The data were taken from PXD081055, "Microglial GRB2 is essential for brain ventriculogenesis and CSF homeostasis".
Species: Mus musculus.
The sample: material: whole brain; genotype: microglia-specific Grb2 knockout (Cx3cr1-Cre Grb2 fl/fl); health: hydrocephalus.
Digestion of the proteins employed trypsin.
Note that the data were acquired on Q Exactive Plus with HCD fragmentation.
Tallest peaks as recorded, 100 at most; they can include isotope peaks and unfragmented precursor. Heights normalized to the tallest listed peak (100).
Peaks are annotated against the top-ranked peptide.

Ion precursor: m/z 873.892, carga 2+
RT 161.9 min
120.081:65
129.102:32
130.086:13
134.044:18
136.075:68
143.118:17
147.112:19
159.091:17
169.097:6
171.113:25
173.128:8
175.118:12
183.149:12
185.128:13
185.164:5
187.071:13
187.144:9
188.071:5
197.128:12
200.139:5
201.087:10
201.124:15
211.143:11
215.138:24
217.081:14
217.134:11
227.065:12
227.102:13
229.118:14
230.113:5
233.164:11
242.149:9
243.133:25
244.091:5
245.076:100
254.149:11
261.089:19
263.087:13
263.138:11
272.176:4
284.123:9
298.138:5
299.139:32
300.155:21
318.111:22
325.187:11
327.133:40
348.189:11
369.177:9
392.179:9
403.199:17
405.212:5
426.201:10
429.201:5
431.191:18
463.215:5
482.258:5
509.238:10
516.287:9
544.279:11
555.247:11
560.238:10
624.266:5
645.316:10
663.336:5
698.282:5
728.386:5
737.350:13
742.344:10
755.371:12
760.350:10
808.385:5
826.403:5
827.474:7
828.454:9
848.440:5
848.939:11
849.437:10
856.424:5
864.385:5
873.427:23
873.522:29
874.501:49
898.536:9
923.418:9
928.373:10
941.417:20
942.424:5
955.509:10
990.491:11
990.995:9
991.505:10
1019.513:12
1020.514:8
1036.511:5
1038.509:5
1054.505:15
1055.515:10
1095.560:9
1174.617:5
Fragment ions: 245.076 = y2-H2O | 136.075 = imm Y | 327.133 = b2 | 299.139 = a2 | 318.111 = internal MEG | 300.155 = internal IAD | 941.417 = b8 | 134.044 = y1 | 1054.505 = b9 | 263.087 = y2 | 737.350 = b6-H2O | 555.247 = b4 | 1055.515 = b9 13C | 426.201 = b3 | 392.179 = internal YVE | 923.418 = b8-H2O | 826.403 = b7 | 942.424 = b8 13C | 808.385 = b7-H2O | 624.266 = b5-H2O
Top hit: YYVESIADLMEGLED (0.99)
Modifications: none
Molecular formula: C77H115N15O29S
Share of listed intensity explained: 31%
Neutral mass: 1745.769 Da
Termini: one end was not made by the enzyme
Order not fixed by the main ion series: S5-A7, M10-L13